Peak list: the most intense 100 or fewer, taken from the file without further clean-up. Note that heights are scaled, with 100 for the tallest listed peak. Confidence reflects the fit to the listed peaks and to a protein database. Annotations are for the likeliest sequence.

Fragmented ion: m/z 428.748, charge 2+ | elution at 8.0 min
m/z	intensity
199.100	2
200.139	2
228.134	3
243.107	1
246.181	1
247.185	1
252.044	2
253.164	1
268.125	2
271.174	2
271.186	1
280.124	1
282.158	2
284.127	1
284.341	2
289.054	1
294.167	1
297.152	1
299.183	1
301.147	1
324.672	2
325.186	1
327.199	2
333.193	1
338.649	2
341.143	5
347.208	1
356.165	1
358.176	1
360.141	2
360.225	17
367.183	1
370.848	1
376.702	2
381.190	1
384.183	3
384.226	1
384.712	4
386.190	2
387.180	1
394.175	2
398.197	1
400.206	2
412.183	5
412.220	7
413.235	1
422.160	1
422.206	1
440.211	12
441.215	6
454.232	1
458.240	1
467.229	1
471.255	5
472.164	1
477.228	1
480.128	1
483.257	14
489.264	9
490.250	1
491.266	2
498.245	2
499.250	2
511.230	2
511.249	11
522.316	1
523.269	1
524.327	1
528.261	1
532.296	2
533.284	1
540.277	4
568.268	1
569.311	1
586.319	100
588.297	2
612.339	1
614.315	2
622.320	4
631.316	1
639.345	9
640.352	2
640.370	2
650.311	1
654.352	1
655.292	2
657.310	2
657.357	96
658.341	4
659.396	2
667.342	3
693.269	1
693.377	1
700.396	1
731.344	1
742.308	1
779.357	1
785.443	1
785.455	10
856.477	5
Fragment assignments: b2+ = 200.139, y2+ = 246.181, b3-H2O+ = 253.164, b3+ = 271.174, b7-H2O++ = 297.152, int(PEGG) = 341.143, y4+ = 360.225, y8-H2O++ = 384.226, y8-NH3++ = 384.712, int(PEGGV) = 440.211, int(PEGGV) isotope = 441.215, y5-H2O+ = 471.255, y5+ = 489.264, y6+ = 586.319, y7-H2O+ = 639.345, y7-H2O+ isotope = 640.352, y7+ = 657.357, y8+ = 785.455
Rank 1: AKAPEGGVK (confident, 99%)
Modifications: none
Monoisotopic mass: 855.4814 Da
Explained intensity: 64%
Cleavages seen: 6 of 8
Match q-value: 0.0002
From protein: Acetylornithine deacetylase (CCNA_03746, A0A0H3CFT4)
Position in protein: 293-301
Protein's organism: Caulobacter vibrioides
Measured neutral mass: 855.481 Da

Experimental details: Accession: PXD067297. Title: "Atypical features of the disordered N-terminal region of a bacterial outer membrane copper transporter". Material from Caulobacter vibrioides NA1000 was analysed. The sample: strain: NA1000; medium: PYE. Protease for the digest: trypsin. Acquisition instrument: timsTOF Pro.